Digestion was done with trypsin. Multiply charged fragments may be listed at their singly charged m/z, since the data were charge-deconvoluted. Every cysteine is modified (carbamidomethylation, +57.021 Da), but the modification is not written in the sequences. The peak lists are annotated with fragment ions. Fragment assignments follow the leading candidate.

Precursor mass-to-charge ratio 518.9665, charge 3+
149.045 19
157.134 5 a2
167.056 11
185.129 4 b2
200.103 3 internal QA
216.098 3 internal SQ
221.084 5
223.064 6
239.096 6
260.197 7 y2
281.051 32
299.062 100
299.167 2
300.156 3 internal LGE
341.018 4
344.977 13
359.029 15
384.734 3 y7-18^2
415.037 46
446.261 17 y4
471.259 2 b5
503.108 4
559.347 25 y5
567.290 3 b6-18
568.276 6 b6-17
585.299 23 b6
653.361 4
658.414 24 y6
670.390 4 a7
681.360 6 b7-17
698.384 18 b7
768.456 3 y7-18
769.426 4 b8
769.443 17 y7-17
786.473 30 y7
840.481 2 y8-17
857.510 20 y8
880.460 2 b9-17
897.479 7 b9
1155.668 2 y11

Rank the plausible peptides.
LASQANIAQVLGELK
Estimated probability: 0.99
Not ruled out: none

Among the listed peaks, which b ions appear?
b2, b5, b6, b7, b8 and b9.

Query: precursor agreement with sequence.
m/z (calc) = 518.9665; error = 0.0 ppm.